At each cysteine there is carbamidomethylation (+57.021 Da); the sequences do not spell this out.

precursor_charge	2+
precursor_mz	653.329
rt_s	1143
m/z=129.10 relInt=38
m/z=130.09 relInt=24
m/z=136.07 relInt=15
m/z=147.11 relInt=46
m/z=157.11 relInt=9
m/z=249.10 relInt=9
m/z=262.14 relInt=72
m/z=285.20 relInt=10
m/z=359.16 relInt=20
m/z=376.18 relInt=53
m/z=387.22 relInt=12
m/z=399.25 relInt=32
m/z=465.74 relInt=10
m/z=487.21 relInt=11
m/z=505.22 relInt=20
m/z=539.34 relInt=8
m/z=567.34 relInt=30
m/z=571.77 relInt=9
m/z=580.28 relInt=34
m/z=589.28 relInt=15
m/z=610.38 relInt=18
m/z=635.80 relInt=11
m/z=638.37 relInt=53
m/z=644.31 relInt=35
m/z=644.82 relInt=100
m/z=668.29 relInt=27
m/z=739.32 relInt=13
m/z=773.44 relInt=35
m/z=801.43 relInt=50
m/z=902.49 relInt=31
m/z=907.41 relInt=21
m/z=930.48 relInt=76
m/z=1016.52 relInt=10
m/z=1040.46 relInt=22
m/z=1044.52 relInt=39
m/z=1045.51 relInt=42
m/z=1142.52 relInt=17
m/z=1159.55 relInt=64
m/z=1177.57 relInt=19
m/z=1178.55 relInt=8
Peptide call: RKNPAAYENDK
How sure: near certain, 99%
Also possible: -
Modified residues: none
Monoisotopic mass: 1304.6473 Da
Bonds covered: 8 of 10
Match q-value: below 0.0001
Species: Homo sapiens
Precursor neutral mass: 1304.643 Da
Order not shown by the fragments: R1-K2, P4-A5
Annotated peaks: 147.11 [y1 +K], 262.14 [y2 +D], 376.18 [y3 +N], 505.22 [y4 +E], 668.29 [y5 +Y], 739.32 [y6 +A], 907.41 [y8 +PA], 285.20 [b2 +RK], 399.25 [b3 +N], 567.34 [b5 +PA], 638.37 [b6 +A], 801.43 [b7 +Y], 930.48 [b8 +E], 465.74 [b8++], 1044.52 [b9 +N], 1159.55 [b10 +D], 580.28 [b10++], 129.10 [y1-H2O], 130.09 [y1-NH3], 359.16 [y3-NH3], 487.21 [y4-H2O], 1142.52 [b10-NH3], 571.77 [b10-NH3++], 539.34 [a5], 610.38 [a6], 773.44 [a7], 902.49 [a8], 644.82 [prec-NH3++], 136.07 [Y immonium]

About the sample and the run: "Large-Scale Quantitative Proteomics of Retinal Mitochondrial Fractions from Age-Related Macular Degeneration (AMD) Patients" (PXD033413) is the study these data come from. The sample was taken from Homo sapiens. enzyme=trypsin. Spectra were acquired on Orbitrap Fusion Lumos.